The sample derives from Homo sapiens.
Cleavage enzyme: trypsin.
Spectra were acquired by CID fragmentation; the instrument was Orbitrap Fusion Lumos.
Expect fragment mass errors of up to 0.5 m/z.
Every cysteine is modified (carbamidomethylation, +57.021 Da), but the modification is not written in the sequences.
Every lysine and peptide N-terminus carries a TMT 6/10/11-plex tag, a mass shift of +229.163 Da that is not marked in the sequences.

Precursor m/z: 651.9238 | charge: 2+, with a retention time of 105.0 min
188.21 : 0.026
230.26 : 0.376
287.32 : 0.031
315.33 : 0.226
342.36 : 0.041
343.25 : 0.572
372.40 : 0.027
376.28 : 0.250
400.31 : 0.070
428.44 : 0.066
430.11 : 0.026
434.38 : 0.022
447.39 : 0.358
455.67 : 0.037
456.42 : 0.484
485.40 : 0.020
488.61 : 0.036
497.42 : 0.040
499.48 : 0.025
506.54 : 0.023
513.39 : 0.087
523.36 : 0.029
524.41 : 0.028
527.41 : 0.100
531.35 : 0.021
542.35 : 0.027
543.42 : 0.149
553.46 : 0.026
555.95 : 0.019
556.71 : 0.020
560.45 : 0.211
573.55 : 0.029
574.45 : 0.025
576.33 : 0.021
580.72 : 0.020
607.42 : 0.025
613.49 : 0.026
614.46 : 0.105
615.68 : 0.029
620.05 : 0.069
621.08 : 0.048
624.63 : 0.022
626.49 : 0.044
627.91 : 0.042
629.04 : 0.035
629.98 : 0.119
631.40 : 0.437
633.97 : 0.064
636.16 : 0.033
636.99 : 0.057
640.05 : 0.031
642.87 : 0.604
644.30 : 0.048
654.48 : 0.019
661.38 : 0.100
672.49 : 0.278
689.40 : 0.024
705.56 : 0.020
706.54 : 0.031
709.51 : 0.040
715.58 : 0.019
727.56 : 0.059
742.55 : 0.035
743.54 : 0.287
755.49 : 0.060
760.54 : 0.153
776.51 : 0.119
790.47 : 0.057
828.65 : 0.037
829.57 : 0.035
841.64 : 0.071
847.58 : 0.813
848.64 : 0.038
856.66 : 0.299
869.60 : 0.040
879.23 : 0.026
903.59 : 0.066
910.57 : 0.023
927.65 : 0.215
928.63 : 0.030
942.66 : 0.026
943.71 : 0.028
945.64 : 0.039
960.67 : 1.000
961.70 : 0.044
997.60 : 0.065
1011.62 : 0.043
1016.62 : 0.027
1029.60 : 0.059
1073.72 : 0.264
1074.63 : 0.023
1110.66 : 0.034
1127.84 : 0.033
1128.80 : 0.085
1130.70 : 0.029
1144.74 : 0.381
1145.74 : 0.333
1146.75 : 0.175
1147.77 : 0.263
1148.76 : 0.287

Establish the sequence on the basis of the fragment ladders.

Neutral precursor mass: 1301.833 Da, from m/z 651.9238 at charge 2+.

y ions in order from the C-terminus, measured from water plus a proton (19.018):
y1 376.28: +357.26 = K(+229.16)
y2 447.39: +71.11 = A
y3 560.45: +113.06 = L/I
y4 631.40: +70.95 = A
y5 760.54: +129.14 = E
y6 847.58: +87.04 = S
y7 960.67: +113.09 = L/I
From the last y ion to the whole peptide (MH+): 342.17 = L/I with the terminal +229.16

For the b series, read from the N-terminus and start from a proton (1.007):
b1 343.25: +342.24 = L/I with the terminal +229.16
b2 456.42: +113.17 = L/I
b3 543.42: +87.00 = S
b4 672.49: +129.07 = E
b5 743.54: +71.05 = A
b6 856.66: +113.12 = L/I
b7 927.65: +70.99 = A
Difference between MH+ less water and the last b ion: 357.18 = K(+229.16)

Answer: the peptide is IISEAIAK, with calculated mass 1301.832 Da. The mass differences alone cannot distinguish L from I.

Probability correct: 0.99
Peaks accounted for: [(315.33, "a1"), (343.25, "b1"), (376.28, "y1"), (428.44, "a2"), (447.39, "y2"), (456.42, "b2"), (543.42, "b3"), (560.45, "y3"), (613.49, "y4-H2O"), (614.46, "y4-NH3"), (631.40, "y4"), (642.87, "prec-H2O++"), (654.48, "b4-H2O"), (672.49, "b4"), (742.55, "y5-H2O"), (743.54, "b5"), (760.54, "y5"), (828.65, "a6"), (847.58, "y6"), (848.64, "y6 M+1"), (856.66, "b6"), (927.65, "b7"), (928.63, "b7 M+1"), (942.66, "y7-H2O"), (943.71, "y7-NH3"), (960.67, "y7"), (961.70, "y7 M+1")]